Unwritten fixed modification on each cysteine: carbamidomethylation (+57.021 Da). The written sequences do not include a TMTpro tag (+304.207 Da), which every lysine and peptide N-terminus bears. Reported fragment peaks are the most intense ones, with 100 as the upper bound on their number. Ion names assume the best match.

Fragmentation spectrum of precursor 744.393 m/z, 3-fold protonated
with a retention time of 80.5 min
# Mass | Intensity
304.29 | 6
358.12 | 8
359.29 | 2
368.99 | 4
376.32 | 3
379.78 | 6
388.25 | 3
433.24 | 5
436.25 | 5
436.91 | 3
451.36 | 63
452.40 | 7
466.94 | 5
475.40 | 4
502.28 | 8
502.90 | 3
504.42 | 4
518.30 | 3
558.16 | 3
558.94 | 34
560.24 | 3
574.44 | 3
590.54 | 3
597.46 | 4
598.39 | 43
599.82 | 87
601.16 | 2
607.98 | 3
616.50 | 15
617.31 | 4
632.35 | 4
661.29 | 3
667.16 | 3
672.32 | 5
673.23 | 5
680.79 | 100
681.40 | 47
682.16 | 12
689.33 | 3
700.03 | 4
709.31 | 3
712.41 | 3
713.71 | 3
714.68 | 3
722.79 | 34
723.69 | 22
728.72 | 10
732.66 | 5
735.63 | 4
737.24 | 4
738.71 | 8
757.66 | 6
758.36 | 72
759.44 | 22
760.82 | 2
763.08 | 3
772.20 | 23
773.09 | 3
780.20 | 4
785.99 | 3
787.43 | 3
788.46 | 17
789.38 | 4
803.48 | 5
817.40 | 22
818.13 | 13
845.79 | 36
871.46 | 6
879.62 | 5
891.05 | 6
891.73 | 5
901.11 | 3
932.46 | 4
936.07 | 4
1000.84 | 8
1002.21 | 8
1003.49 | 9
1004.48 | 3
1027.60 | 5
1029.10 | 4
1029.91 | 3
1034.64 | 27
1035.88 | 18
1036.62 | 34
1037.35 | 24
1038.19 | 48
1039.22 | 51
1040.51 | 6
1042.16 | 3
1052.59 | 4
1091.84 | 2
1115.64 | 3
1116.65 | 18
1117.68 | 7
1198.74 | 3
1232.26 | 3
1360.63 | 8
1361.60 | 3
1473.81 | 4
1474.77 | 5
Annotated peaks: y_1 = 451.36 | y_2 = 598.39 | y_3 = 758.36 | y_4 = 871.46 | y_5 = 1000.84 | y_6 = 1115.64 | y_10²⁺ = 772.20 | b_1 = 376.32 | b_2 = 504.42 | b_3 = 632.35 | b_4 = 689.33 | b_5 = 803.48 | b_6 = 932.46 | b_7 = 1003.49 | b_7²⁺ = 502.28 | b_8 = 1116.65 | b_8²⁺ = 558.94 | b_9²⁺ = 616.50 | b_10 = 1360.63 | b_10²⁺ = 680.79 | b_11 = 1473.81 | b_12²⁺ = 817.40 | b_11-H2O²⁺ = 728.72 | precursor-H2O³⁺ = 738.71 | y_1 isotope = 452.40 | y_3 isotope = 759.44 | b_7 isotope = 1004.48 | b_8 isotope = 1117.68 | b_10 isotope = 1361.60
Likeliest peptide: AQQGNEALDEICFK
Match probability: 99%
PTMs: only the fixed ones
Bond coverage: 13 of 13
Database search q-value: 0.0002
From protein: Integrator complex subunit 8 (INTS8, Q75QN2)
Residues: 370-383

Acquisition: Origin (species): Homo sapiens. Sample details: material: cultured cells; health: pancreatic ductal adenocarcinoma (KRAS mutant); extract: total peptides (global proteome); multiplexed conditions: SCH772984 1 uM vs vehicle (DMSO), 1 h and 24 h; fraction: 16. Digestion: trypsin. Instrument and fragmentation method: Orbitrap Fusion Lumos, CID. Fragments were measured at unit resolution, so match them within 0.5 m/z.